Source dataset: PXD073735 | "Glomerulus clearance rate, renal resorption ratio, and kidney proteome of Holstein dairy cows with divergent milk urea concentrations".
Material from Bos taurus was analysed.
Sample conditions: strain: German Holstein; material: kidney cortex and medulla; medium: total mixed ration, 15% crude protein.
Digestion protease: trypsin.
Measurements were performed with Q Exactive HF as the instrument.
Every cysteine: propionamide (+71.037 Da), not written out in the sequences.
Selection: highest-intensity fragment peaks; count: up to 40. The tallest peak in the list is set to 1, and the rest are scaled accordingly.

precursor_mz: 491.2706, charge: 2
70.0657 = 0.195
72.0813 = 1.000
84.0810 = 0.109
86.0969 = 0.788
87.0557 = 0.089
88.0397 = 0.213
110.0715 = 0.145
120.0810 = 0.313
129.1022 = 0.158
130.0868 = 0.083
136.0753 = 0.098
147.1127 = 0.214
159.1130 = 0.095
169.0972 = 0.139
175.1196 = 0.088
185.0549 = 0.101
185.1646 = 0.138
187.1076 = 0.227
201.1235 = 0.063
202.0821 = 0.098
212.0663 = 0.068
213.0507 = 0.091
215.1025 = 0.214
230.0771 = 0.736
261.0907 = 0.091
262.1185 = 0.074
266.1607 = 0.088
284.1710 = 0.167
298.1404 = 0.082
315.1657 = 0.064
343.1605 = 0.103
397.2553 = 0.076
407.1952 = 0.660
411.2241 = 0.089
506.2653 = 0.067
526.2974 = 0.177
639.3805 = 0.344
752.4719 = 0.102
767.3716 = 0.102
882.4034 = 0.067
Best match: DNIIEIHK [high]
PTMs: none | Intensity explained: 50% | Cleavages seen: 6 of 7 | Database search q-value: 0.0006 | Protein match: Alpha-methylacyl-CoA racemase (AMACR, Q148I9) | Position in protein: 369-376 | Taxon: Bos taurus | Neutral mass: 980.527 Da | Cleavage: one end was not made by the enzyme | Order not shown by the fragments: D1-N2
Fragment matches: 86.10 (imm L/I), 230.08 (b2), 639.38 (y5), 147.11 (y1), 88.04 (a1), 526.30 (y4), 284.17 (y2), 129.10 (y1-18), 110.07 (imm H), 84.08 (imm K-17), 343.16 (b3), 752.47 (y6), 202.08 (a2), 213.05 (b2-17), 87.06 (imm N), 266.16 (y2-18), 130.09 (y1-17), 397.26 (y3), 212.07 (b2-18), 315.17 (a3)